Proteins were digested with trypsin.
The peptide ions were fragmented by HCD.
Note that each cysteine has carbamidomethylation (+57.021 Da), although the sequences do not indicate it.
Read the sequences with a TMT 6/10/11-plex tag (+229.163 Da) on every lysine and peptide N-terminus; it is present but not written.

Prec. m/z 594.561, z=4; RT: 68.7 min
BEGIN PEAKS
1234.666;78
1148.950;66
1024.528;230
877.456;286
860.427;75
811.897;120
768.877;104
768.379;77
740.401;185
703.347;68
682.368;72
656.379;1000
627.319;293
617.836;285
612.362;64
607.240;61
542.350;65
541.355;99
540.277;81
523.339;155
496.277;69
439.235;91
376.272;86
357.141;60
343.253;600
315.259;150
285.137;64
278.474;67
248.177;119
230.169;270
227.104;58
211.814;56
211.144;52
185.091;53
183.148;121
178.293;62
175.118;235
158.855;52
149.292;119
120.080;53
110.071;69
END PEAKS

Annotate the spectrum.
y1 +R at 175.118; y5 at 627.319; y6 +I at 740.401; y7 +H at 877.456; y7^2 at 439.235; y8 +F at 1024.528; y10 +PI at 1234.666; y10^2 at 617.836; y11^2 +E at 682.368; y13^2 +GD at 768.379; y14^2 +S at 811.897; y15^2 +P at 860.427; b1 +L at 343.253; b3 +PT at 541.355; b4 +D at 656.379; b3-H2O at 523.339; a1 at 315.259; int(PI-CO) at 183.148; int(PS) at 185.091; int(PI) at 211.144; int(EP) at 227.104; int(DPSG) at 357.141; imm H at 110.071; imm F at 120.080; tag ion at 230.169; y13^2+i at 768.877

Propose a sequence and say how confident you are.
LPTDPSGDEPIFHISHIDR (firm)

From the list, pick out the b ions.
b1, b3 and b4.

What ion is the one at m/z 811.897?
It is y14^2 at m/z 811.897: the last 14 residues (SGDEPIFHISHIDR), charge 2+.

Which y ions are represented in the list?
y1, y5, y6, y7, y8, y10, y11, y13, y14 and y15.

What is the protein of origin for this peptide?
Intersectin-1 (ITSN1, Q15811, Homo sapiens), residues 1529 to 1547; number of other genes with the same peptide: 1.